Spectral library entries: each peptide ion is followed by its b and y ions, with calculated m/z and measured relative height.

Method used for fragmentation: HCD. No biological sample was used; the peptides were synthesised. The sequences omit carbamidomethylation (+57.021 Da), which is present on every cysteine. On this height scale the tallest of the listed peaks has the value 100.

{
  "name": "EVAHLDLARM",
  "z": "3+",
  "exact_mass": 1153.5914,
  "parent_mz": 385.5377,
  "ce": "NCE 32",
  "mz_array": [150.058, 229.118, 245.644, 300.155, 306.159, 377.197, 428.229, 437.214, 463.747, 490.281, 550.298, 605.308, 718.392, 855.451],
  "intensity_array": [5, 7, 1, 2, 21, 100, 48, 21, 18, 71, 2, 68, 92, 4],
  "ann": ["y1", "b2", "y4^2+", "b3", "y2", "y3", "y7^2+", "b4", "y8^2+", "y4", "b5", "y5", "y6", "y7"]
}

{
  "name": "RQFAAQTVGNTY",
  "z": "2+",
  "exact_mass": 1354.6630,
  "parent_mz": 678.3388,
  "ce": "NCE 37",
  "mz_array": [182.081, 283.129, 285.167, 351.688, 397.172, 402.212, 432.235, 503.272, 553.262, 574.310, 587.802, 702.368, 803.416, 902.484, 959.506, 1073.549, 1174.596],
  "intensity_array": [52, 57, 11, 4, 2, 15, 14, 46, 1, 75, 2, 85, 100, 47, 59, 45, 2],
  "ann": ["y1", "y2", "b2", "b6^2+", "y3", "b7^2+", "b3", "b4", "y5", "b5", "b11^2+", "b6", "b7", "b8", "b9", "b10", "b11"]
}

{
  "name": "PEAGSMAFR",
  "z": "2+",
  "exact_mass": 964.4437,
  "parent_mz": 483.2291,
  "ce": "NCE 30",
  "mz_array": [175.119, 227.103, 298.140, 322.187, 393.224, 524.265, 611.297, 668.318, 739.356, 868.398],
  "intensity_array": [8, 36, 9, 2, 4, 5, 6, 27, 100, 60],
  "ann": ["y1", "b2", "b3", "y2", "y3", "y4", "y5", "y6", "y7", "y8"]
}